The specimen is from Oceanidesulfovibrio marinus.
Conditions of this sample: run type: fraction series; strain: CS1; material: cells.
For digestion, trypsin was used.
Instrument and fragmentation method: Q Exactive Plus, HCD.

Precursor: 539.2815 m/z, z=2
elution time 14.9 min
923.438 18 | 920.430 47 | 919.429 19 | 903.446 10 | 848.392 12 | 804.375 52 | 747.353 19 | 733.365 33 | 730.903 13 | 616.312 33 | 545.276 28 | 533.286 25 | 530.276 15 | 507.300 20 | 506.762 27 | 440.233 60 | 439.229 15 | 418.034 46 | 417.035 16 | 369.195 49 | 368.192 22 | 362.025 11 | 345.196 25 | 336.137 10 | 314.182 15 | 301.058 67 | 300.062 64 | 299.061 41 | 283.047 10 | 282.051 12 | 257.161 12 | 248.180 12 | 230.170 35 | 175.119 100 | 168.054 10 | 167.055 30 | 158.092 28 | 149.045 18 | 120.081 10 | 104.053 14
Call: (+229.16)-DAEAMGVR - 99%
Share of listed intensity explained: 40%
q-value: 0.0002
Fragment assignments: 104.053 is immonium M, 158.092 is y1-17, 175.119 is y1, 230.170 is cleaved tag, 257.161 is y2-17, 314.182 is y3-17, 345.196 is b1, 530.276 is precursor-18^2+, 533.286 is y5, 545.276 is b3, 616.312 is b4, 733.365 is y7, 747.353 is b5, 804.375 is b6, 903.446 is b7